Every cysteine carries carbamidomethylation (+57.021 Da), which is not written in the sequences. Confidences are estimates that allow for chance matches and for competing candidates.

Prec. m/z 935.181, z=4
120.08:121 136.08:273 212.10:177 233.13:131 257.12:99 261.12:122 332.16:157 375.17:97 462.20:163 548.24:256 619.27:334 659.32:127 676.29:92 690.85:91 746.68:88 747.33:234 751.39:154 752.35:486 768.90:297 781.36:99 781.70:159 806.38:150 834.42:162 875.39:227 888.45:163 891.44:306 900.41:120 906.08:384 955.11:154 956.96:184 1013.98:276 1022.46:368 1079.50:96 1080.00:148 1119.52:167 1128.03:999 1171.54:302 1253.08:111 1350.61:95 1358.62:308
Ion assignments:
| m/z | ion |
|---|---|
| 751.39 | y7 |
| 888.45 | y8 |
| 690.85 | y13^2 |
| 768.90 | y15^2 |
| 834.42 | y16^2 |
| 891.44 | y17^2 |
| 956.96 | y18^2 |
| 1013.98 | y19^2 |
| 1079.50 | y20^2 |
| 1128.03 | y21^2 |
| 752.35 | y21^3 |
| 1171.54 | y22^2 |
| 781.36 | y22^3 |
| 1253.08 | y23^2 |
| 1358.62 | y25^2 |
| 906.08 | y25^3 |
| 955.11 | y26^3 |
| 548.24 | b5 |
| 619.27 | b6 |
| 676.29 | b7 |
| 747.33 | b8 |
| 875.39 | b9 |
| 1022.46 | b10 |
| 1119.52 | b11 |
| 212.10 | int. PN |
| 233.13 | int. PY-CO |
| 257.12 | int. GAQ |
| 261.12 | int. PY |
| 332.16 | int. PYA |
| 375.17 | int. PNY |
| 462.20 | int. PNYS |
| 120.08 | F immonium |
| 136.08 | Y immonium |
| 781.70 | y22^3 isotope |
| 1080.00 | y20^2 isotope |
Likeliest peptide: TDPYAAGAQFPNYSPMNMNMGVNVAAHHGPGAFFR
Est. probability: 99%
Modifications: none
Formula: C166H237N47O47S3
Theoretical neutral mass: 3736.6762 Da
Explained intensity: 93%
Backbone bonds with an ion: 19 of 34
From protein: Zinc finger protein ZIC 3 (ZIC3, O60481)
Organism: Homo sapiens
Observed mass: 3736.695 Da
Residues whose order the peaks leave open: T1-A5, G21-V22, N23-H27, G29-R35

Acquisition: The sample is from Homo sapiens. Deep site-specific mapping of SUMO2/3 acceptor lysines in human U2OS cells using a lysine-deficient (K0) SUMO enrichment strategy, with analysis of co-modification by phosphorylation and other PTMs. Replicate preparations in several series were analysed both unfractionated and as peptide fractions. Experimental condition: strain: U2OS; material: cells; method: Q Exactive HF. Enzyme: trypsin. Precursors were fragmented using HCD.